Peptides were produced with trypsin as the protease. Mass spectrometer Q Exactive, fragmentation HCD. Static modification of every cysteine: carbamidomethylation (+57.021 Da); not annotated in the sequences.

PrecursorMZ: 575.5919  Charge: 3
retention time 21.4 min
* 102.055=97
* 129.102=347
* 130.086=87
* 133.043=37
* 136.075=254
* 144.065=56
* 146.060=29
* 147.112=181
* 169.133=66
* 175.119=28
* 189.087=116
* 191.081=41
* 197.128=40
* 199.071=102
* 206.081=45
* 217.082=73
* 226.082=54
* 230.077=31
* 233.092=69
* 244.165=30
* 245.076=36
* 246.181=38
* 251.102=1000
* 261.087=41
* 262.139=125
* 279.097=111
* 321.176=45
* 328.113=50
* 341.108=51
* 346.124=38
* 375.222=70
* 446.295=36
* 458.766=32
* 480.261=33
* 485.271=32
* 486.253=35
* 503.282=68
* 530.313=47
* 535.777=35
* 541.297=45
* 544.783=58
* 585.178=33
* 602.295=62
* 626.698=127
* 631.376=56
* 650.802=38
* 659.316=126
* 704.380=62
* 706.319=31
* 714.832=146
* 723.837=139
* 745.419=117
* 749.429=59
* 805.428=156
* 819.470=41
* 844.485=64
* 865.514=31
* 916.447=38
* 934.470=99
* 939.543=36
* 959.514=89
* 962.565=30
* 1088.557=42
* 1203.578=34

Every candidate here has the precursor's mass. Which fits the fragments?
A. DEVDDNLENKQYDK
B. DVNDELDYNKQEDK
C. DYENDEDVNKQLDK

The answer is DYENDEDVNKQLDK, option C. Count of matched b and y ions: 3 for A, 2 for B and 16 for C.

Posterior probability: 0.99
Peak assignments: {"102.055": "imm E", "129.102": "y1-H2O+", "130.086": "y1-NH3+", "136.075": "imm Y", "147.112": "y1+", "217.082": "int(DE-CO)", "230.077": "int(ND)", "245.076": "int(DE)", "251.102": "a2+", "261.087": "b2-H2O+", "262.139": "y2+", "279.097": "b2+", "375.222": "y3+", "480.261": "y8++", "485.271": "y4-H2O+", "486.253": "y4-NH3+", "503.282": "y4+", "535.777": "y9-H2O++", "544.783": "y9++", "602.295": "y10++", "631.376": "y5+", "650.802": "y11-NH3++", "659.316": "y11++", "714.832": "y12-H2O++", "723.837": "y12++", "745.419": "y6+", "844.485": "y7+", "959.514": "y8+", "1088.557": "y9+", "1203.578": "y10+"}